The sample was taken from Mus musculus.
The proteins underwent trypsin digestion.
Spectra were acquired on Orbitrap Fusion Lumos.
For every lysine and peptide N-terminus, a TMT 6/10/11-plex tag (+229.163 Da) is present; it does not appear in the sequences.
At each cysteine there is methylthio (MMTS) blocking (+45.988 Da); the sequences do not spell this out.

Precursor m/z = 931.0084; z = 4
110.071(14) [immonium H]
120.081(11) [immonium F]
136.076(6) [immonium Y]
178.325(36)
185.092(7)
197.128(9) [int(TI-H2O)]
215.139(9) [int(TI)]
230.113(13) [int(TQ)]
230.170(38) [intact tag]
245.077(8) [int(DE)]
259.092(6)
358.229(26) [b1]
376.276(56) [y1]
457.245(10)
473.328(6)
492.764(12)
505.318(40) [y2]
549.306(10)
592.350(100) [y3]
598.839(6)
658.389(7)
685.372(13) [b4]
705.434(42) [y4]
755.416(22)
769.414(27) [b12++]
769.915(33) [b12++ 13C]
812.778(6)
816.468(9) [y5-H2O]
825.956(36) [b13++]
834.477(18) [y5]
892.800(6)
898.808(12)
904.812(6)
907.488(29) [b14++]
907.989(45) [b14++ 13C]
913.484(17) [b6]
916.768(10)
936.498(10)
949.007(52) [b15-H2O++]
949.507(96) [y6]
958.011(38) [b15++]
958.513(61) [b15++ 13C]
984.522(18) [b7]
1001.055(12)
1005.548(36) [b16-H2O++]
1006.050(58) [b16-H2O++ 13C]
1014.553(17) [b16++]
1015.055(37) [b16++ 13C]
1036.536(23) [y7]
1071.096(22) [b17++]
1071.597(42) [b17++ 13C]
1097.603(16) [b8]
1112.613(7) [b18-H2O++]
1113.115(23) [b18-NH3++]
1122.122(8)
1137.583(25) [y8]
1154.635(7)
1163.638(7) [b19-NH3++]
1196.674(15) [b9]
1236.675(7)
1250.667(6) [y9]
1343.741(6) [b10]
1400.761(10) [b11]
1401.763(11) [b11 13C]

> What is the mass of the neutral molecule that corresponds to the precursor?
Subtract 1.00728 from the m/z and multiply the result by 4: 3720.004 Da.

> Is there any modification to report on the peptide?
No modifications to list.

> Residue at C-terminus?
Lysine, K.

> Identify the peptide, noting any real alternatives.
QPTELDALVFGHLYTILTTQLTSDELSEK
Estimated confidence: 0.99
Could also be: none found

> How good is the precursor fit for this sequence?
The error is +3.5 ppm relative to the theoretical m/z of 931.0052.

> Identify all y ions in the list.
y1, y2, y3, y4, y5, y6, y7, y8 and y9.